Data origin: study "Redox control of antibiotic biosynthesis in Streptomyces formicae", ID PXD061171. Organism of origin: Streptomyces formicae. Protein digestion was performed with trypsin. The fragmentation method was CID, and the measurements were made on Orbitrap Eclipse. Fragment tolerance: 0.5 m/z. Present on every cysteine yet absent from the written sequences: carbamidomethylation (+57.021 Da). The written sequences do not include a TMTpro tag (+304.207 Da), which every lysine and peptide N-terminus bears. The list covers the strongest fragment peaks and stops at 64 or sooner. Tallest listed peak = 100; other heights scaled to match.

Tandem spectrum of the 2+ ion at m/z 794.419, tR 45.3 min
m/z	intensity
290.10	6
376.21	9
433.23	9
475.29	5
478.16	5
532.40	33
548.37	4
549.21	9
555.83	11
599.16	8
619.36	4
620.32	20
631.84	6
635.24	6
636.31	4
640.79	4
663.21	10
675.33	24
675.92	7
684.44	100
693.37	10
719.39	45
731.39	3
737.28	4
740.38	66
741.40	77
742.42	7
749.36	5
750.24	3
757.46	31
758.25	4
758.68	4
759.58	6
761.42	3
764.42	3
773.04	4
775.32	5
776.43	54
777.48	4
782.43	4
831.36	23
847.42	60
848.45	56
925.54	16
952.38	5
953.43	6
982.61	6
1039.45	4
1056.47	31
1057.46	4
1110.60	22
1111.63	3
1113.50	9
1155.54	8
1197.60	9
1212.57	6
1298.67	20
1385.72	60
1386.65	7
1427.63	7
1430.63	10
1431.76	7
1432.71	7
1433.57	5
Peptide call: QVPQPAGGASTSPS
Certainty: near certain, 99%
Modified residues: only the fixed ones; Calculated mass: 1586.8225 Da; Share of listed intensity explained: 37%; Bonds covered: 10 of 13; Protein match: Chromosome (Plasmid) partitioning protein ParB (KY5_4056c, A0A291QC70); Observed mass: 1586.823 Da
Matched peaks: 740.38 = b4-NH3, 1385.72 = b12, 532.40 = b2, 757.46 = b4, 1056.47 = y12, 831.36 = y10, 1110.60 = b9, 1298.67 = b11, 925.54 = b6, 663.21 = y8, 433.23 = b1, 1197.60 = b10, 549.21 = y6, 1155.54 = y13, 1386.65 = b12 isotope, 982.61 = b7, 290.10 = y3, 478.16 = y5, 1057.46 = y12 isotope, 1111.63 = b9 isotope